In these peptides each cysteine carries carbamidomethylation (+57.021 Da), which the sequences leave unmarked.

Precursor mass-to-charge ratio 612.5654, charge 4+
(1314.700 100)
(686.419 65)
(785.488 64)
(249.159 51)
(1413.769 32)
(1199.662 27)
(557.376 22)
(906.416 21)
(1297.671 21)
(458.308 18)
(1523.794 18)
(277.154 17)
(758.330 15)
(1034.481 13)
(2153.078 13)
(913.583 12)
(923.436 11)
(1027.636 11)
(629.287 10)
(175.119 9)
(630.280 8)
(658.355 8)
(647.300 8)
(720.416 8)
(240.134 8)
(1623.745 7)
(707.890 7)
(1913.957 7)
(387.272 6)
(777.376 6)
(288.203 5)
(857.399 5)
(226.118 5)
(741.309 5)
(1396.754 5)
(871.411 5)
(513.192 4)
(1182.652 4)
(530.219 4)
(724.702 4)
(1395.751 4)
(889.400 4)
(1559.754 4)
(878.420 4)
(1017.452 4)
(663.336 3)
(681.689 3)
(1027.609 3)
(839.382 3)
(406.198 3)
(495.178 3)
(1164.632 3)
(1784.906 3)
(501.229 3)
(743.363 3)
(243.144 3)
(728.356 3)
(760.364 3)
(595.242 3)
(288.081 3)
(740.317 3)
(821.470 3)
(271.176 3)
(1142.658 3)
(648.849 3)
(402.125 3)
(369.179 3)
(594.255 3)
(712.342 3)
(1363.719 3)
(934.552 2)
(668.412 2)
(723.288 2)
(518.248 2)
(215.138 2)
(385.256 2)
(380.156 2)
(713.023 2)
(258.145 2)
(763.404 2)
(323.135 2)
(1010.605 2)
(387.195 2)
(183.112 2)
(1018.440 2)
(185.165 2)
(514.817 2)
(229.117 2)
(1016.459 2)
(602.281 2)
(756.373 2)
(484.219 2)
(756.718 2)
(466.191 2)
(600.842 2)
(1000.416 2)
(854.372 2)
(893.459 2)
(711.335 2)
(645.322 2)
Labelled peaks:
175.119 y1+
288.203 y2+
387.272 y3+
458.308 y4+
557.376 y5+
686.419 y6+
785.488 y7+
913.583 y8+
1142.658 y10+
1314.700 y12+
1413.769 y13+
1784.906 y16+
1913.957 y17+
277.154 b2+
406.198 b3+
663.336 b5+
777.376 b6+
906.416 b7+
1034.481 b8+
271.176 y2-NH3+
668.412 y6-H2O+
1010.605 y9-NH3+
1182.652 y11-NH3+
1297.671 y12-NH3+
648.849 y12-H2O++
1395.751 y13-H2O+
1396.754 y13-NH3+
2153.078 y19-H2O+
645.322 b5-H2O+
889.400 b7-NH3+
1016.459 b8-H2O+
1017.452 b8-NH3+
249.159 a2+
878.420 a7+
229.117 int VE
240.134 int EK-H2O
243.144 int NK
258.145 int EK
288.081 int N(+0.98)GD
402.125 int N(+0.98)GDN
501.229 int EKEN
Top candidate: YLEKENEQVN(+0.98)GDNKVEVAVLR, good, 95%
Modifications: deamidation on N10
Formula: C105H171N29O38
Intensity explained: 67%
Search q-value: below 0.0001
From protein: Kynurenine formamidase (SMACR_06785, A0A8S8ZPL0)
Location: 366-386
Organism: Sordaria macrospora
Precursor neutral mass: 2446.232 Da
Order taken from the database: Y1-L2, N10-G11, D12-N13

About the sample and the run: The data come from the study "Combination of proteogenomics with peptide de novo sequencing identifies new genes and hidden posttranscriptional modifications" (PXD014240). Species sampled: Sordaria macrospora. The proteins had been digested by trypsin.